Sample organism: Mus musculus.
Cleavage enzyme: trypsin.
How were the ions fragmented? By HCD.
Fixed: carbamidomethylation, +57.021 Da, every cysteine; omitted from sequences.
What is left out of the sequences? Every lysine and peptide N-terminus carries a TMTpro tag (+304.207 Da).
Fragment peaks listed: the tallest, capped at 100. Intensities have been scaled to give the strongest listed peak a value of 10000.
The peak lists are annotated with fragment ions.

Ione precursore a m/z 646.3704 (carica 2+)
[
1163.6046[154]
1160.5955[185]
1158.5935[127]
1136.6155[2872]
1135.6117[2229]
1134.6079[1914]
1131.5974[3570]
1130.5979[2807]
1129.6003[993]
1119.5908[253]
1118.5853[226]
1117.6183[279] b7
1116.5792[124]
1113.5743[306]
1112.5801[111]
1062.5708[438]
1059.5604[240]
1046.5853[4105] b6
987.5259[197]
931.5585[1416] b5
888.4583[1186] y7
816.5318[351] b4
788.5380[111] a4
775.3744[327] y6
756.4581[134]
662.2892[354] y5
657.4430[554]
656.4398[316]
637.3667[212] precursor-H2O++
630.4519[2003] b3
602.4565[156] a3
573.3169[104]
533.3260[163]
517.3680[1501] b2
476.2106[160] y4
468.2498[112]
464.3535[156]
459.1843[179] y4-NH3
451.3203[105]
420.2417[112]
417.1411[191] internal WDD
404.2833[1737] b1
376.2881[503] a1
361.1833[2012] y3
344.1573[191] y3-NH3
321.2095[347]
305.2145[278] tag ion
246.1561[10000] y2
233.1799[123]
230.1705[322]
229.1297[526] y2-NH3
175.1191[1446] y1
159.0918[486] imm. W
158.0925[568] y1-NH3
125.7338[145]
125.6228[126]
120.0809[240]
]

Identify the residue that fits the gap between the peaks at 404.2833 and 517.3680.
The difference is 113.0847, which corresponds to leucine or isoleucine (L/I), residue mass 113.0841.

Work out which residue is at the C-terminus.
Residue: arginine (R).

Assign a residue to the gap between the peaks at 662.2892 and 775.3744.
The spacing of 113.0852 matches leucine or isoleucine (L/I), whose residue mass is 113.0841.

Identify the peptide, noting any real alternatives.
VLIWDDAR (very high, 99%)

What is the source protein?
WD repeat domain phosphoinositide-interacting protein 4 (Wdr45, Q91VM3), residues 79 to 86.

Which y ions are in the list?
y1, y2, y3, y4, y5, y6 and y7.

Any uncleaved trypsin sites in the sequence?
It has none.